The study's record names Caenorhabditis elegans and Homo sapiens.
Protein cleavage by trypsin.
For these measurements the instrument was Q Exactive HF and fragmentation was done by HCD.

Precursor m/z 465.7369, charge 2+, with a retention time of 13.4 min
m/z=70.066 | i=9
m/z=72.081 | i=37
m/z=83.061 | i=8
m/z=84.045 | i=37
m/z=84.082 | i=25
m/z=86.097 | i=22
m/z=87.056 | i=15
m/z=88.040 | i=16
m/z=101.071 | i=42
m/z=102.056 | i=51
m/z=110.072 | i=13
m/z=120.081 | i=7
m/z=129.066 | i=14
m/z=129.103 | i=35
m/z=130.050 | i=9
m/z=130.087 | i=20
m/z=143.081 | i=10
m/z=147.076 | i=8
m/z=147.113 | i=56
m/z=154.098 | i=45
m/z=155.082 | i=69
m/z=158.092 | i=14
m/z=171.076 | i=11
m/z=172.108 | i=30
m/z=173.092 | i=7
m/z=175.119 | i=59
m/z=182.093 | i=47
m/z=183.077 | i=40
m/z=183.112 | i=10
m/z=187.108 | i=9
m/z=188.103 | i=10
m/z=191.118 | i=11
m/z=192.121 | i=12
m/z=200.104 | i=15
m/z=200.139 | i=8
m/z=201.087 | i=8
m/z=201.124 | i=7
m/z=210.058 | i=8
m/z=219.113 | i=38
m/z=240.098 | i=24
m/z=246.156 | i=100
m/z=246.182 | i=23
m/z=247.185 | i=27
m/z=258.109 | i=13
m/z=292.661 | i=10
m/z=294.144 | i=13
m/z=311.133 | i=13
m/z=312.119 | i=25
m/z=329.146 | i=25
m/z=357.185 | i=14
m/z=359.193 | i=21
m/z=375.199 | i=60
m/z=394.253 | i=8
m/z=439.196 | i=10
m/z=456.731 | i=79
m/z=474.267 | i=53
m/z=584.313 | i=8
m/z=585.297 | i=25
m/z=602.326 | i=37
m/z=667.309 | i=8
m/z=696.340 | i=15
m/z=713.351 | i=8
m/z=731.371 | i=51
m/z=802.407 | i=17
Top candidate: QAEQVEAR (99%)
PTMs: none
Precursor error: +2.8 ppm
Explained intensity: 61%
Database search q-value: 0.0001
Taxon: Caenorhabditis elegans
Precursor neutral mass: 929.459 Da
Order not fixed by the main ion series: none
Peak annotations: 72.081 -> V immonium, 84.045 -> E-H2O immonium, 101.071 -> a1, 102.056 -> E immonium, 158.092 -> y1-NH3, 172.108 -> a2, 173.092 -> int. AE-CO, 175.119 -> y1, 182.093 -> b2-H2O, 183.077 -> b2-NH3, 200.104 -> b2, 201.087 -> int. AE, 240.098 -> int. EQ-H2O, 246.156 -> y2, 258.109 -> int. EQ, 292.661 -> y5-H2O^2, 311.133 -> b3-H2O, 312.119 -> b3-NH3, 329.146 -> b3, 357.185 -> y3-H2O, 375.199 -> y3, 439.196 -> b4-H2O, 456.731 -> precursor-H2O^2, 474.267 -> y4, 584.313 -> y5-H2O, 585.297 -> y5-NH3, 602.326 -> y5, 667.309 -> b6-H2O, 731.371 -> y6, 802.407 -> y7